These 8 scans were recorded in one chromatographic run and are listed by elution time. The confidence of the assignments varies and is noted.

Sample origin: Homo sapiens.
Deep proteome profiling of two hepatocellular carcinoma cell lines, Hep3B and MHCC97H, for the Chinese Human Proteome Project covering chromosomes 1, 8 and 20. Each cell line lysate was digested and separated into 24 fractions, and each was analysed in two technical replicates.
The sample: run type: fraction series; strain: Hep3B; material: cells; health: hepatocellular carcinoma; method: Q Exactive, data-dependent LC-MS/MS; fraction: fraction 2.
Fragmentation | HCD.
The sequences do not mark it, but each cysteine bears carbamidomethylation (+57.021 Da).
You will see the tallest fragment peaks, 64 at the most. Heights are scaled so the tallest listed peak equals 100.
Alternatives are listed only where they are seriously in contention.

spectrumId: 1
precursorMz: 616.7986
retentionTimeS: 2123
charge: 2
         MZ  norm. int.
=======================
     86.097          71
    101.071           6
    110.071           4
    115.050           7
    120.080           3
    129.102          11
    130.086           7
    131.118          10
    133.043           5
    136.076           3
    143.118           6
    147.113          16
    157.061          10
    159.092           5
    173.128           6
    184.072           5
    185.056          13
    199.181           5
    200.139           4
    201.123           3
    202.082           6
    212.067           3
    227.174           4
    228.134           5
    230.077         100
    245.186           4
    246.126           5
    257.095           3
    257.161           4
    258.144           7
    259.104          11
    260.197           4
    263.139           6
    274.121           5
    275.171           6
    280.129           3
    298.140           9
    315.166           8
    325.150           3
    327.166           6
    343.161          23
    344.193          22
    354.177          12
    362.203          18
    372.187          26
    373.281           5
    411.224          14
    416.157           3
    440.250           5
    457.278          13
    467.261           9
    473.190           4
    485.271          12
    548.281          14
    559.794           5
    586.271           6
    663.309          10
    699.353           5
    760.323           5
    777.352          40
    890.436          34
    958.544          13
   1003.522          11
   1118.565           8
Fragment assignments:
| m/z | ion |
|---|---|
| 86.10 | imm. L/I |
| 101.07 | imm. Q |
| 129.10 | y_1-18 |
| 130.09 | y_1-17 |
| 147.11 | y_1 |
| 159.09 | imm. W |
| 199.18 | int. LL-28 |
| 200.14 | int. LN-28 |
| 202.08 | a_2 |
| 212.07 | b_2-18 |
| 227.17 | int. LL |
| 228.13 | int. LN |
| 230.08 | b_2 |
| 257.16 | y_2-18 |
| 258.14 | y_2-17 |
| 275.17 | y_2 |
| 315.17 | a_3 |
| 325.15 | b_3-18 |
| 343.16 | b_3 |
| 344.19 | y_3-18 |
| 362.20 | y_3 |
| 416.16 | int. NDW |
| 548.28 | y_4 |
| 663.31 | y_5 |
| 760.32 | y_6-17 |
| 777.35 | y_6 |
| 890.44 | y_7 |
| 1003.52 | y_8 |
Likeliest peptide: NN(+0.98)LLNDWSQK (favoured); or N(+0.98)NLLNDWSQK (outside chance)
Localization is not certain.

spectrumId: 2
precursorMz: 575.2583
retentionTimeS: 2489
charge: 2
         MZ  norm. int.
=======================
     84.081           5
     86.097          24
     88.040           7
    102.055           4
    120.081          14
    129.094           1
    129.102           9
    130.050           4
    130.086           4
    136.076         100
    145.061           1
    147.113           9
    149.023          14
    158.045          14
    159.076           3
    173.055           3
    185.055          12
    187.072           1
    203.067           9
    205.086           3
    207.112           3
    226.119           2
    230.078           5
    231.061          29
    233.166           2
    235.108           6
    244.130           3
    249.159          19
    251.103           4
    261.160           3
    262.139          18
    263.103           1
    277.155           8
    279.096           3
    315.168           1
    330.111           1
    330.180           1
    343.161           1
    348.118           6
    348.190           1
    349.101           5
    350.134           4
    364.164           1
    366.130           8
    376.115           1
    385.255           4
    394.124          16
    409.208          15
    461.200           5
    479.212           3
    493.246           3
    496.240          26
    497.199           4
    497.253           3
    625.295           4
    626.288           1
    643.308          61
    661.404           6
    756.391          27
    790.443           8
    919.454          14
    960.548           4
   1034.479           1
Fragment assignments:
| m/z | ion |
|---|---|
| 84.08 | imm. K-17 |
| 86.10 | imm. L/I |
| 88.04 | a_1 |
| 120.08 | imm. F |
| 129.10 | y_1-18 |
| 130.09 | y_1-17 |
| 136.08 | imm. Y |
| 147.11 | y_1 |
| 203.07 | a_2 |
| 207.11 | int. FS-28 |
| 231.06 | b_2 |
| 233.17 | int. IF-28 |
| 235.11 | int. FS |
| 244.13 | y_2-18 |
| 249.16 | int. YI-28 |
| 251.10 | int. DY-28 |
| 261.16 | int. IF |
| 262.14 | y_2 |
| 263.10 | int. FD |
| 277.16 | int. YI |
| 279.10 | int. DY |
| 330.18 | int. IFS-18 |
| 348.19 | int. IFS |
| 350.13 | int. SFD |
| 366.13 | a_3 |
| 376.12 | b_3-18 |
| 394.12 | b_3 |
| 409.21 | y_3 |
| 479.21 | y_4-17 |
| 496.24 | y_4 |
| 625.30 | y_5-18 |
| 626.29 | y_5-17 |
| 643.31 | y_5 |
| 756.39 | y_6 |
| 919.45 | y_7 |
| 1034.48 | y_8 |
Likeliest peptide: N(+0.98)DYIFSFDK (secure)
Formula: C54H72N10O18

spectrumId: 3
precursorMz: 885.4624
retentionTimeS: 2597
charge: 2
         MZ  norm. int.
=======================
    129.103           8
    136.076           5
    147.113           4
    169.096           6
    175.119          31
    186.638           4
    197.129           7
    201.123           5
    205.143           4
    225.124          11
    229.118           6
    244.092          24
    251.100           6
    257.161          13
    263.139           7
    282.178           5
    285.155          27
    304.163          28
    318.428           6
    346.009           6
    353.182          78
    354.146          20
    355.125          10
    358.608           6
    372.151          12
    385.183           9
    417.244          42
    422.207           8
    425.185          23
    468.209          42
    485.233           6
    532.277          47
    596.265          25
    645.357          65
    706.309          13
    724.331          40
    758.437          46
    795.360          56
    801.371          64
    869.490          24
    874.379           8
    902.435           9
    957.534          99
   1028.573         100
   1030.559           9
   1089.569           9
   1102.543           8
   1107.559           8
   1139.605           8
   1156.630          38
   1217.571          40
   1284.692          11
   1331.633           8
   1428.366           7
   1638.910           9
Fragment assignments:
| m/z | ion |
|---|---|
| 175.12 | y_1 |
| 201.12 | int. LD-28 |
| 225.12 | b_2-17 |
| 229.12 | int. LD |
| 244.09 | int. QD |
| 304.16 | y_2 |
| 353.18 | b_3-17 |
| 372.15 | int. QDQ |
| 417.24 | y_3 |
| 468.21 | b_4-17 |
| 485.23 | b_4 |
| 532.28 | y_4 |
| 596.27 | b_5-17 |
| 645.36 | y_5 |
| 724.33 | b_6-17 |
| 758.44 | y_6 |
| 795.36 | b_7-17 |
| 957.53 | y_8 |
| 1028.57 | y_9 |
| 1107.56 | b_10-17 |
| 1139.61 | y_10-17 |
| 1156.63 | y_10 |
| 1284.69 | y_11 |
Likeliest peptide: QLQDQQAAQILDLER selected as M+1 (probable)
Formula: C74H125N23O27

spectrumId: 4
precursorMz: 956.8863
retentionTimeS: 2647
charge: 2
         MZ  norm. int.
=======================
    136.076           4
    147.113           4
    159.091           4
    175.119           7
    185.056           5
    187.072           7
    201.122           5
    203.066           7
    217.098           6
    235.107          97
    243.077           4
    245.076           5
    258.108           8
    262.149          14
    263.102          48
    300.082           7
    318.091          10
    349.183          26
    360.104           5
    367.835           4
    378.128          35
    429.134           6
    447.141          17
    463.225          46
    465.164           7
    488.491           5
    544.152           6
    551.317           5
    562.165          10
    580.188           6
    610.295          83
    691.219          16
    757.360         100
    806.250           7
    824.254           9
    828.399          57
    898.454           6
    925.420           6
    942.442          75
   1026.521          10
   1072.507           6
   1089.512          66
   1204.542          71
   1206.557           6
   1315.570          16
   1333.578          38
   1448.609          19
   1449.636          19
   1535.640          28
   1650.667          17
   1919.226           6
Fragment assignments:
| m/z | ion |
|---|---|
| 175.12 | y_1 |
| 185.06 | int. DS-18 |
| 203.07 | int. DS |
| 235.11 | a_2 |
| 245.08 | int. DE |
| 262.15 | y_2 |
| 263.10 | b_2 |
| 300.08 | int. DSD-18 |
| 318.09 | int. DSD |
| 349.18 | y_3 |
| 360.10 | int. DED |
| 378.13 | b_3 |
| 463.23 | y_4 |
| 465.16 | b_4 |
| 580.19 | b_5 |
| 610.30 | y_5 |
| 691.22 | b_6-18 |
| 757.36 | y_6 |
| 806.25 | b_7-18 |
| 824.25 | b_7 |
| 828.40 | y_7 |
| 925.42 | y_8-17 |
| 942.44 | y_8 |
| 1089.51 | y_9 |
| 1204.54 | y_10 |
| 1315.57 | y_11-18 |
| 1333.58 | y_11 |
| 1448.61 | y_12 |
| 1535.64 | y_13 |
| 1650.67 | y_14 |
Likeliest peptide: DFDSDEDFNAFFNSSR (secure)
Formula: C83H109N21O32

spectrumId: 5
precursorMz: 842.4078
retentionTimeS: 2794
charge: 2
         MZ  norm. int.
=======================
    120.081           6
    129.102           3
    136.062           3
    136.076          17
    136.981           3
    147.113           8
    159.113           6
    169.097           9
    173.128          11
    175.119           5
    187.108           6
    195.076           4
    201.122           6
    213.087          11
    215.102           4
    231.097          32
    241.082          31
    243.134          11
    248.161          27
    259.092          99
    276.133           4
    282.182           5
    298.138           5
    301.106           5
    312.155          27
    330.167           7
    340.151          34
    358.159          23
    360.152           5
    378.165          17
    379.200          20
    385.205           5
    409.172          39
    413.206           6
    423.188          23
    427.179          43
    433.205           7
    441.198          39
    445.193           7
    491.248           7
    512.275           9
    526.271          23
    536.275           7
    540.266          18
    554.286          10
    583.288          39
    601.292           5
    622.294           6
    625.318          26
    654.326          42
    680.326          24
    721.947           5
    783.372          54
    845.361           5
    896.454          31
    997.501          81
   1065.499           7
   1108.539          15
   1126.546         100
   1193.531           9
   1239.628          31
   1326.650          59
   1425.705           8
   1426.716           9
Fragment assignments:
| m/z | ion |
|---|---|
| 120.08 | imm. F |
| 129.10 | y_1-18 |
| 147.11 | y_1 |
| 159.11 | int. VS-28 |
| 169.10 | int. VS-18 |
| 173.13 | int. SI-28 |
| 187.11 | int. VS |
| 201.12 | int. SI |
| 231.10 | a_2 |
| 241.08 | b_2-18 |
| 243.13 | int. IE |
| 248.16 | y_2 |
| 259.09 | b_2 |
| 276.13 | int. AGF |
| 330.17 | a_3 |
| 340.15 | b_3-18 |
| 358.16 | b_3 |
| 379.20 | y_3 |
| 427.18 | b_4-18 |
| 445.19 | b_4 |
| 526.27 | y_4 |
| 540.27 | b_5-18 |
| 583.29 | y_5 |
| 654.33 | y_6 |
| 783.37 | y_7 |
| 896.45 | y_8 |
| 997.50 | y_9 |
| 1108.54 | y_10-18 |
| 1126.55 | y_10 |
| 1239.63 | y_11 |
| 1326.65 | y_12 |
Likeliest peptide: EEVSIETIEAGFMTK (secure)
Formula: C73H118N16O27S

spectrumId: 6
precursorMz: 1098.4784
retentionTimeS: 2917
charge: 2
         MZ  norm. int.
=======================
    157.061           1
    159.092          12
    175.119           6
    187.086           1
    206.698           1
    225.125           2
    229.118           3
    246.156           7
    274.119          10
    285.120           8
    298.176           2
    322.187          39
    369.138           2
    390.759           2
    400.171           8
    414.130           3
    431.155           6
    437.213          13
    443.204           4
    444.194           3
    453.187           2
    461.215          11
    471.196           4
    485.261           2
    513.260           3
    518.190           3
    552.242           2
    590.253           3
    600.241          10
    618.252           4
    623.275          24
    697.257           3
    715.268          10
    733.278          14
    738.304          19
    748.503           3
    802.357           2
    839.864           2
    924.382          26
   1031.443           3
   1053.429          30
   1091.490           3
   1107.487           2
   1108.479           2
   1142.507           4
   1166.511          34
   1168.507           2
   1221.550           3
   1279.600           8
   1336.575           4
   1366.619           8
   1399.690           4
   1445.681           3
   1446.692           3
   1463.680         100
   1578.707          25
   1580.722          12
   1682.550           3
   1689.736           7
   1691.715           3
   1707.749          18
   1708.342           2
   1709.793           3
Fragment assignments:
| m/z | ion |
|---|---|
| 159.09 | imm. W |
| 175.12 | y_1 |
| 274.12 | int. SW |
| 285.12 | b_4-18 |
| 298.18 | int. PSL |
| 322.19 | y_2 |
| 431.16 | int. WED |
| 437.21 | y_3 |
| 471.20 | b_5-18 |
| 518.19 | int. SWED |
| 552.24 | y_4 |
| 590.25 | a_6 |
| 600.24 | b_6-18 |
| 618.25 | b_6 |
| 623.28 | y_5 |
| 715.27 | b_7-18 |
| 733.28 | b_7 |
| 738.30 | y_6 |
| 924.38 | y_7 |
| 1053.43 | y_8 |
| 1166.51 | y_9 |
| 1279.60 | y_10 |
| 1366.62 | y_11 |
| 1445.68 | y_12-18 |
| 1446.69 | y_12-18 M+1 |
| 1463.68 | y_12 |
| 1578.71 | y_13 |
| 1689.74 | y_14-18 |
| 1707.75 | y_14 |
Likeliest peptide: AGSSWEDPSLLEWDADDFR (secure)
Formula: C97H134N24O35

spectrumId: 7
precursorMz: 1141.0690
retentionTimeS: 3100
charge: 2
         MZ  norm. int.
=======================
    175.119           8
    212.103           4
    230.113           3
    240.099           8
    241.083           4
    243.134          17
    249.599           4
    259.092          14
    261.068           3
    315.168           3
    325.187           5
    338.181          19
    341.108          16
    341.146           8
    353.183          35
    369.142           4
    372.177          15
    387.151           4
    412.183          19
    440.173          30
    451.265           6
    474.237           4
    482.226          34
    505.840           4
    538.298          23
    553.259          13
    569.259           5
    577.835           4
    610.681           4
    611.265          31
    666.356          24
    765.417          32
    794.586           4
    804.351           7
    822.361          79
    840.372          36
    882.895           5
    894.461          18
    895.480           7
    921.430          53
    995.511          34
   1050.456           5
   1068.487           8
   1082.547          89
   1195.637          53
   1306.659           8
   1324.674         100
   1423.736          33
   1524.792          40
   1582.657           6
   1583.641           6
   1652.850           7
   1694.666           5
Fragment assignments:
| m/z | ion |
|---|---|
| 175.12 | y_1 |
| 212.10 | int. QT-18 |
| 230.11 | int. QT |
| 240.10 | b_2-17 |
| 241.08 | int. EE-18 |
| 243.13 | int. LE |
| 259.09 | int. EE |
| 315.17 | int. VQS |
| 338.18 | y_2 |
| 353.18 | b_3-17 |
| 369.14 | int. EEQ-18 |
| 372.18 | int. LEE |
| 387.15 | int. EEQ |
| 451.27 | y_3 |
| 482.23 | b_4-17 |
| 538.30 | y_4 |
| 611.27 | b_5-17 |
| 666.36 | y_5 |
| 765.42 | y_6 |
| 840.37 | b_7-17 |
| 894.46 | y_7 |
| 995.51 | y_8 |
| 1068.49 | b_9-17 |
| 1082.55 | y_9 |
| 1195.64 | y_10 |
| 1306.66 | y_11-18 |
| 1324.67 | y_11 |
| 1423.74 | y_12 |
| 1524.79 | y_13 |
| 1652.85 | y_14 |
Likeliest peptide: QQLEEQTVELSTEVQSLYR selected as M+1 (uncertain); or Q(+0.98)QLEEQTVELSTEVQSLYR (uncertain); or QQ(+0.98)LEEQTVELSTEVQSLYR (outside chance)

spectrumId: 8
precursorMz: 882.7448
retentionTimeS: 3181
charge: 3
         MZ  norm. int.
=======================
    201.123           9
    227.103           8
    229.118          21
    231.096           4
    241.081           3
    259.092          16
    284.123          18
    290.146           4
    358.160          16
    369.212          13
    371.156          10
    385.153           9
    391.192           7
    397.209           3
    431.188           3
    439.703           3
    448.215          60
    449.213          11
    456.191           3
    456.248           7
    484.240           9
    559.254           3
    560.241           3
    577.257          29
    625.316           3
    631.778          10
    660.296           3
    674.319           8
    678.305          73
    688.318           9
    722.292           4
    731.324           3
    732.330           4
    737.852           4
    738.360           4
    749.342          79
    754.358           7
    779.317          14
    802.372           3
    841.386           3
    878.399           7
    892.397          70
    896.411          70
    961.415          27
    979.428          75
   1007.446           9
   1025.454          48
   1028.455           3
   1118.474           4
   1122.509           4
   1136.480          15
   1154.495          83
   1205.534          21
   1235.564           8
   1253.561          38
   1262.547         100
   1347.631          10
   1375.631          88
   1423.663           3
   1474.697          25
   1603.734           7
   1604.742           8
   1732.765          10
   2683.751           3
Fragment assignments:
| m/z | ion |
|---|---|
| 201.12 | int. IS |
| 227.10 | int. PE |
| 229.12 | int. VE |
| 231.10 | int. TE |
| 241.08 | int. EE-18 |
| 259.09 | int. EE |
| 284.12 | int. PEG |
| 290.15 | y_2 |
| 358.16 | int. VEE |
| 371.16 | int. SPEG |
| 385.15 | b_3-18 |
| 391.19 | y_3 |
| 397.21 | int. PEGI |
| 431.19 | y_4-17 |
| 439.70 | y_8-18(2+) |
| 448.22 | y_4 |
| 456.19 | b_4-18 |
| 577.26 | y_5 |
| 625.32 | int. PEGIVE |
| 631.78 | b_12-18(2+) |
| 660.30 | y_6-18 |
| 678.31 | y_6 |
| 688.32 | b_13-18(2+) |
| 722.29 | b_6-18 |
| 731.32 | y_7-18 |
| 737.85 | b_14-18(2+) |
| 749.34 | y_7 |
| 779.32 | b_7-18 |
| 802.37 | b_15-18(2+) |
| 878.40 | y_8-18 |
| 892.40 | b_8-18 |
| 896.41 | y_8 |
| 979.43 | b_9-18 |
| 1007.45 | y_9-18 |
| 1025.45 | y_9 |
| 1136.48 | y_10-18 |
| 1154.50 | y_10 |
| 1205.53 | b_11-18 |
| 1235.56 | y_11-18 |
| 1253.56 | y_11 |
| 1262.55 | b_12-18 |
| 1375.63 | b_13-18 |
| 1423.66 | y_13 |
| 1474.70 | b_14-18 |
| 1603.73 | b_15-18 |
| 1604.74 | b_15-18 M+1 |
Likeliest peptide: Q(+0.98)LCAEHGISPEGIVEEFATEGTDR (uncertain); or QLCAEHGISPEGIVEEFATEGTDR selected as M+1 (uncertain)
Deamidation and a 13C precursor both add about 1 Da.